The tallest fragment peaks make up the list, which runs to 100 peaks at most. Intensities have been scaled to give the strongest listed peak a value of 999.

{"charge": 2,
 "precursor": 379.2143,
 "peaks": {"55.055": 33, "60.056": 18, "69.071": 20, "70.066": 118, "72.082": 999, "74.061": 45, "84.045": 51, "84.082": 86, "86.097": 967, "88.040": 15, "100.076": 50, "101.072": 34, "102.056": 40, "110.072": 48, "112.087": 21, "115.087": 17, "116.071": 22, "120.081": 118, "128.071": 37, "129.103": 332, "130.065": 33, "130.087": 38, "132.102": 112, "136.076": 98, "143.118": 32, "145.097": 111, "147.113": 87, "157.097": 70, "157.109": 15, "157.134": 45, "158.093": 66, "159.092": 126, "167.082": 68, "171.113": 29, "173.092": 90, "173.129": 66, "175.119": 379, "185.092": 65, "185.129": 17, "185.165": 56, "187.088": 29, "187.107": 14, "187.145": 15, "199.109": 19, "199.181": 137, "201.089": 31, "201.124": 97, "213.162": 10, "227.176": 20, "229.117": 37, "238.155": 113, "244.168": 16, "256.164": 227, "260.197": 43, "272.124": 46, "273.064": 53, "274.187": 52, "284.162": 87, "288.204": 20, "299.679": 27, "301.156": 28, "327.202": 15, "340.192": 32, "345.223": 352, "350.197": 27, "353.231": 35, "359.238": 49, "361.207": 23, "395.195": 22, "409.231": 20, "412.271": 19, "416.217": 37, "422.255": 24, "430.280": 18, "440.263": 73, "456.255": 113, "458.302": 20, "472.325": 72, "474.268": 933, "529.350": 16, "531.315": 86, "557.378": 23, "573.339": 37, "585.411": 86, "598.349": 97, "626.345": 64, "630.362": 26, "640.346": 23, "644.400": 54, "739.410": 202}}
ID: [+27.9949]-VGVDALR 0.90
Molecular formula: C32H56N10O11; Monoisotopic mass: 756.4130 Da; Precursor mass error: +1.4 ppm; Matched intensity: 52%; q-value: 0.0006; Source protein: Uncharacterized protein (SMACR_00766, A0A8S9A1R0); Location: 355-361; Taxon: Sordaria macrospora; Neutral mass: 756.414 Da; Order not fixed by the main ion series: none
Marked peaks: 72.082 [imm(V)], 86.097 [imm(L/I)], 474.268 [y4], 175.119 [y1], 256.164 [a3], 456.255 [y4-H2O], 284.162 [b3], 157.097 [a2], 167.082 [b2-H2O], 158.093 [y1-NH3], 185.092 [b2], 100.076 [a1], 359.238 [y3], 272.124 [int GVD], 157.134 [int AL-CO], 573.339 [y5], 128.071 [b1], 630.362 [y6], 112.087 [imm(R-NH3)], 288.204 [y2], 185.129 [int AL], 88.040 [imm(D)], 157.109 [y1-H2O]

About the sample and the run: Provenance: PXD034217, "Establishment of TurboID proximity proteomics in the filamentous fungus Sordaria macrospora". Sample from Sordaria macrospora. Sample details: material: mycelium; medium: Sordaria Westergaard's medium with 50 nM biotin and 40 mg/L arginine; time: 4 days growth; treatment: biotin boost 10 µM, 30 min; extract: biotin affinity purification (Strep-Tactin). enzyme=trypsin. Data acquired on Q Exactive HF. Multiply charged fragments may be listed at their singly charged m/z, since the data were charge-deconvoluted.